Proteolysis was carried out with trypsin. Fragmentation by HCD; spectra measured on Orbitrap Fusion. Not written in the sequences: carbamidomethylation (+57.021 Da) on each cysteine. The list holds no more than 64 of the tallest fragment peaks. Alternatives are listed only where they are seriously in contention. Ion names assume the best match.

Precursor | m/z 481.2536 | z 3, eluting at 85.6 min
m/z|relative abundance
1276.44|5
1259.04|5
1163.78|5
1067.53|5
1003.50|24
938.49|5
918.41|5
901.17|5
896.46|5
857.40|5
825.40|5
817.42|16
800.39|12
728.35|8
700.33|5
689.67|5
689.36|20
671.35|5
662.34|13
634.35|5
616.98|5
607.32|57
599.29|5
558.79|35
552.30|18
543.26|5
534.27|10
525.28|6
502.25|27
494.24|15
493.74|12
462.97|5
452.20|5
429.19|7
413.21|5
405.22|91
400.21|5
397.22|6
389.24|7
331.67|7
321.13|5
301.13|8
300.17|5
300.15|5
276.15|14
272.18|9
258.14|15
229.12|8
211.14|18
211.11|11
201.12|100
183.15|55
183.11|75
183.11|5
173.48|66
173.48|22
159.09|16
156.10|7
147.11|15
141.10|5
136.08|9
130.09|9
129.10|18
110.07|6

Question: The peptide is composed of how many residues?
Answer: Residue count: 11.

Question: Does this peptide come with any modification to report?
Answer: No.

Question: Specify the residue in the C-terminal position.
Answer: Lysine, symbol K.

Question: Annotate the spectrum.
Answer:
| m/z | ion |
|---|---|
| 147.11 | y(1) +K |
| 276.15 | y(2) +E |
| 389.24 | y(3) +I |
| 552.30 | y(4) +Y |
| 689.36 | y(5) +H |
| 817.42 | y(6) +Q |
| 1003.50 | y(7) +W |
| 502.25 | y(7)^2 |
| 558.79 | y(8)^2 +L |
| 607.32 | y(9)^2 +P |
| 405.22 | y(9)^3 |
| 229.12 | b(2) +EV |
| 129.10 | y(1)-H2O |
| 130.09 | y(1)-NH3 |
| 258.14 | y(2)-H2O |
| 671.35 | y(5)-H2O |
| 800.39 | y(6)-NH3 |
| 400.21 | y(6)-H2O^2 |
| 493.74 | y(7)-NH3^2 |
| 211.11 | b(2)-H2O |
| 201.12 | a(2) |
| 183.15 | internal PL-CO |
| 211.14 | internal PL |
| 272.18 | internal LW-CO |
| 300.17 | internal LW |
| 301.13 | internal HY |
| 397.22 | internal PLW |
| 429.19 | internal QHY |
| 452.20 | internal WQH |
| 525.28 | internal PLWQ |
| 543.26 | internal HYIE |
| 662.34 | internal PLWQH |
| 825.40 | internal PLWQHY |
| 110.07 | Imm-H |
| 136.08 | Imm-Y |
| 159.09 | Imm-W |
| 494.24 | y(7)-NH3^2 iso1 |

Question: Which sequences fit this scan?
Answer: EVPLWQHYIEK (very high)